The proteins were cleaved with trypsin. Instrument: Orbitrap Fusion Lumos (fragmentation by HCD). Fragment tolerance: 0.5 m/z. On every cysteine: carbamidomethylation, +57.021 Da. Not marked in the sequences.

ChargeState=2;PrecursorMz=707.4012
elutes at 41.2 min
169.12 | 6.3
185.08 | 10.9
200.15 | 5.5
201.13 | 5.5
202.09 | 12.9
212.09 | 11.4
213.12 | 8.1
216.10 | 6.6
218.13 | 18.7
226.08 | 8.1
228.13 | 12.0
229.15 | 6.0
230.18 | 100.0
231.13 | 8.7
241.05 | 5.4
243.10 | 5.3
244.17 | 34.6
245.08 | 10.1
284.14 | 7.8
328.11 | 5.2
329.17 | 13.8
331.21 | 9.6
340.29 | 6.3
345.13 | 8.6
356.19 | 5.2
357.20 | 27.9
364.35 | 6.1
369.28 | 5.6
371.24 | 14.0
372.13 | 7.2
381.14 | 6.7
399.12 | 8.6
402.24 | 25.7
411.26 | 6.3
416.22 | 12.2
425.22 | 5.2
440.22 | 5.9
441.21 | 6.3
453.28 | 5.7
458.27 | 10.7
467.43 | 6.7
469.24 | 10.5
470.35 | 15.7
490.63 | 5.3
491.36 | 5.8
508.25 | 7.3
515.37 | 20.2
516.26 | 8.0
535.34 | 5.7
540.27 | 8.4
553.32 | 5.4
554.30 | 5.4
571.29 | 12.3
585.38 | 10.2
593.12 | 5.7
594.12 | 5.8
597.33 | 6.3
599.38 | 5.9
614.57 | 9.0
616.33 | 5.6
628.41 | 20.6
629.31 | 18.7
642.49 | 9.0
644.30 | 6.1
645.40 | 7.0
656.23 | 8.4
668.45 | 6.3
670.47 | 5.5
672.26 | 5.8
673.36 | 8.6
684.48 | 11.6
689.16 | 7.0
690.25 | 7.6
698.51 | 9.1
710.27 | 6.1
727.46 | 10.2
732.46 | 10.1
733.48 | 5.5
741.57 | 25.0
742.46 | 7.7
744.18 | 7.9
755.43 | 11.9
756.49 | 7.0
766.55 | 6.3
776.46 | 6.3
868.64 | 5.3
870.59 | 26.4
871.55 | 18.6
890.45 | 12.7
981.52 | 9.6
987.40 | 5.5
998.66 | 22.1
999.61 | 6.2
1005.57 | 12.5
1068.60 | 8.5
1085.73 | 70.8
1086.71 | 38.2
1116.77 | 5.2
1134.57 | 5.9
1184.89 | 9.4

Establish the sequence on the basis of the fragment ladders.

Since the precursor at m/z 707.4012 has charge 2+, its neutral mass is 1412.788 Da.

Series: y; read from: C-terminus; start: water plus a proton (19.018):
y2 218.13: +199.11 = a gap that may be A + K/Q (this step gives no order)
y3 331.21: +113.08 = L/I
y4 402.24: +71.03 = A
y5 515.37: +113.13 = L/I
y6 628.41: +113.04 = L/I
y7 741.57: +113.16 = L/I
y8 870.59: +129.02 = E
y9 998.66: +128.07 = K/Q
y10 1085.73: +87.07 = S
y11 1184.89: +99.16 = V
Gap between the last y ion and the whole peptide (MH+): 228.91 = a gap that may be D + N, or K/Q + T (this step gives no order)

b ladder, starting at 1.007 for a proton, read from the N-terminus:
b2 230.18: +229.17 = a gap that may be D + N, or K/Q + T (this step gives no order)
b3 329.17: +98.99 = V
b4 416.22: +87.05 = S
b6 673.36: +257.14 = a gap that may be A + W, or C(+57.02) + P, or E + K/Q, or R + T (this step gives no order)

Partial sequence: <gap 229.17>VS(K/Q)ELLLAL<gap 199.11>. I and L are not distinguished.

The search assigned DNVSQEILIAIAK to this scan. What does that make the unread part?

- DN: calculated 229.070, observed 229.17
- AK: calculated 199.132, observed 199.11
The peptide's calculated mass is 1412.787 Da.

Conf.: high
Ion assignments: 230.18 is b2, 1085.73 is y10, 1086.71 is y10+i, 870.59 is y8, 402.24 is y4, 741.57 is y7, 998.66 is y9, 628.41 is y6, 515.37 is y5, 218.13 is y2, 871.55 is y8+i, 371.24 is y7^2, 329.17 is b3, 202.09 is a2, 416.22 is b4, 212.09 is b2-18, 331.21 is y3, 1184.89 is y11, 698.51 is parent-18^2, 399.12 is b4-17, 673.36 is b6, 1068.60 is y10-17, 656.23 is b6-17, 742.46 is y7+i, 999.61 is y9+i, 200.15 is y2-18